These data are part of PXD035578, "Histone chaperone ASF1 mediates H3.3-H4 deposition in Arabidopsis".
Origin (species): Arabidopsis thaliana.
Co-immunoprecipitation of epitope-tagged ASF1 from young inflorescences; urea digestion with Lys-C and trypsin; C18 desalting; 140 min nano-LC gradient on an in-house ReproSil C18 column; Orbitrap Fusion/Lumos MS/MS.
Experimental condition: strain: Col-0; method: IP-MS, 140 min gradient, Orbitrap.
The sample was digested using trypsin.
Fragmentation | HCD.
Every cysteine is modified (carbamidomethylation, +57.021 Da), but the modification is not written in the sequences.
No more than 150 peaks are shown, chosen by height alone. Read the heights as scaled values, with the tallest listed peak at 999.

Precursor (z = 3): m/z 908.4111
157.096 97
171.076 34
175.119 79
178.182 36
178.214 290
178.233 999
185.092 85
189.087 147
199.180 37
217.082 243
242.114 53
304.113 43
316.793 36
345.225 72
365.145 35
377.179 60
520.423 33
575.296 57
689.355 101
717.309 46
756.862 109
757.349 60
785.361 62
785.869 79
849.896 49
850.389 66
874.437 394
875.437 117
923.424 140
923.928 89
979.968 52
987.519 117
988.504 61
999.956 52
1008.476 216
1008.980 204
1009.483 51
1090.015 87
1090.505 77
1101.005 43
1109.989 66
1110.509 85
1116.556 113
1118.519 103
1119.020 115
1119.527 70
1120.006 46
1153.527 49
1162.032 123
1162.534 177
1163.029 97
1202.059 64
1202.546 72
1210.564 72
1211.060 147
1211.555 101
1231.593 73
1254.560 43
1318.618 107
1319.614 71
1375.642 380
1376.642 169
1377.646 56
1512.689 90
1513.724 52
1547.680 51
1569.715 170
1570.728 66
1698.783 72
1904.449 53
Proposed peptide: SESPSGYGLFEGHGSDEIGQNTEAVR
Assignment confidence: 99%
Chemical formula: C114H171N33O45; Explained intensity: 69%; Bonds covered: 20 of 25; Measured neutral mass: 2722.211 Da; Peptide ends: one end was not made by the enzyme; Order not shown by the fragments: S1-E2, G19-Q20, N21-E23, A24-V25
Identified fragments: 157.096 SP-28 internal, 175.119 y1, 185.092 SP internal, 189.087 a2, 217.082 b2, 242.114 PSG internal, 304.113 b3, 345.225 y3, 365.145 SGYG internal, 689.355 y6, 756.862 y14^2, 785.361 y15^2, 785.869 y15^2 iso1, 849.896 y16^2, 874.437 y8, 875.437 y8 iso1, 923.424 y17^2, 923.928 y17^2 iso1, 979.968 y18^2, 987.519 y9, 999.956 y19-17^2, 1008.476 y19^2, 1008.980 y19^2 iso1, 1009.483 y19^2 iso2, 1090.015 y20^2, 1109.989 y21-17^2, 1116.556 y10, 1118.519 y21^2, 1119.020 y21^2 iso1, 1119.527 y21^2 iso2, 1153.527 y22-17^2, 1162.032 y22^2, 1162.534 y22^2 iso1, 1163.029 y22^2 iso2, 1202.059 y23-17^2, 1210.564 y23^2, 1211.060 y23^2 iso1, 1211.555 y23^2 iso2, 1231.593 y11, 1318.618 y12, 1319.614 y12 iso1, 1375.642 y13, 1376.642 y13 iso1, 1377.646 y13 iso2, 1512.689 y14, 1569.715 y15, 1570.728 y15 iso1, 1698.783 y16